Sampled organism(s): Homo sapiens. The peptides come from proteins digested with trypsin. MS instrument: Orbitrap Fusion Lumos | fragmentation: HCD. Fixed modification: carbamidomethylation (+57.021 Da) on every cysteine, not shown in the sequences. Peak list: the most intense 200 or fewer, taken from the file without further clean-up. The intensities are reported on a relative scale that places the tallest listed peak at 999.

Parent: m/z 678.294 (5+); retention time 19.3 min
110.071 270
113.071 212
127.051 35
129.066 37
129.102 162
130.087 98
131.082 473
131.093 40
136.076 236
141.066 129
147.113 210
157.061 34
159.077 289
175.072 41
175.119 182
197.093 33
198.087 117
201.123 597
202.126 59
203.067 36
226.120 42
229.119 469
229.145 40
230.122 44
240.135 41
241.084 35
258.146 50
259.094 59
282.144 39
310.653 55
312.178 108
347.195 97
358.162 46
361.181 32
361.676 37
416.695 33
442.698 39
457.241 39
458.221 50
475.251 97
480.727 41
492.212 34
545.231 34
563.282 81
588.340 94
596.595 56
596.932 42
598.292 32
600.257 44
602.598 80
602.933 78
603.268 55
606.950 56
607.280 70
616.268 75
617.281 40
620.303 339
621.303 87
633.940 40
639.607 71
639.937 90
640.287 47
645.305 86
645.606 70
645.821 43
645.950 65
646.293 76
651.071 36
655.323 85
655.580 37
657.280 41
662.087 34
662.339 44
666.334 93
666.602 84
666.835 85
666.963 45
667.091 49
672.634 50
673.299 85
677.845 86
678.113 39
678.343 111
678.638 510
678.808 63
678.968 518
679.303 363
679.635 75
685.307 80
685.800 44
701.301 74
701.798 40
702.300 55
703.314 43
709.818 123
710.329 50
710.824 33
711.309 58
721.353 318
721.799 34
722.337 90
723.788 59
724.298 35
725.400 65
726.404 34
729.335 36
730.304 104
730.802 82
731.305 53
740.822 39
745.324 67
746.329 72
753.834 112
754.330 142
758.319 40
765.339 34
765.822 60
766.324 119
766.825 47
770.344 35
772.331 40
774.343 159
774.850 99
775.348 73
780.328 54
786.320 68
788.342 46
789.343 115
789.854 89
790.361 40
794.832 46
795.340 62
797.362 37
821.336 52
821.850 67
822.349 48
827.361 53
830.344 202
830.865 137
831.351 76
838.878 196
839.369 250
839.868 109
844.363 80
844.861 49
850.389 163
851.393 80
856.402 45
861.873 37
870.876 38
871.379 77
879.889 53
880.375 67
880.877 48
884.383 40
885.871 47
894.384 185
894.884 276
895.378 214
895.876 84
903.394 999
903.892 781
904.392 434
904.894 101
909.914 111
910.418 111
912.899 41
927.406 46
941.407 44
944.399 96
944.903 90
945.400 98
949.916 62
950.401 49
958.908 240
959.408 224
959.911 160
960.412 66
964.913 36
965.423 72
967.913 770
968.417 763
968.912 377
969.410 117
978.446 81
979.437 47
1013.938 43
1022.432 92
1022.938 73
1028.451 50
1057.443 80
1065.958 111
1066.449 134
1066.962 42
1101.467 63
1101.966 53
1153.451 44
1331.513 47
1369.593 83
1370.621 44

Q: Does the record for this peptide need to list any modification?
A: Modifications to report: none.

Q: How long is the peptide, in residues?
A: It contains 35 residues.

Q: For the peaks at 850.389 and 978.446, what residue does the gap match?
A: A residue mass of 128.059, that of glutamine (Q), matches the observed gap of 128.057.

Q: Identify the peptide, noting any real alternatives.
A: GTGDSERAPGGGGSASDSTYAHGNGYQETGGGHHR
Conf.: near certain, 99%

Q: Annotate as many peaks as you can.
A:
- imm(H), 110.071
- a2, 131.082
- imm(Y), 136.076
- b2-H2O, 141.066
- b2, 159.077
- y1, 175.119
- b3-H2O, 198.087
- internal APG, 226.120
- y5(2+), 282.144
- y6(2+), 310.653
- y2, 312.178
- y7(2+), 361.181
- y8-H2O(2+), 416.695
- y9-H2O(2+), 480.727
- y5, 563.282
- y6, 620.303
- y6 M+1, 621.303
- y13(2+), 685.307
- b7, 703.314
- y7, 721.353
- b17-NH3(2+), 721.799
- b17(2+), 730.304
- b17(2+) M+1, 730.802
- b17(2+) M+2, 731.305
- y14-NH3(2+), 745.324
- y14(2+), 753.834
- y14(2+) M+1, 754.330
- b8, 774.343
- b8 M+1, 775.348
- y15(2+), 789.343
- y8, 850.389
- y8 M+1, 851.393
- y16-H2O(2+), 861.873
- y16(2+), 870.876
- b9, 871.379
- y17-NH3(2+), 912.899
- b21(2+), 941.407
- y18(2+), 964.913
- y18(2+) M+1, 965.423
- y9, 978.446
- y19-NH3(2+), 1013.938
- y19(2+), 1022.432
- y19(2+) M+1, 1022.938
- y20-NH3(2+), 1057.443
- y20(2+), 1065.958
- y21(2+), 1101.467
- y21(2+) M+1, 1101.966
- y13, 1369.593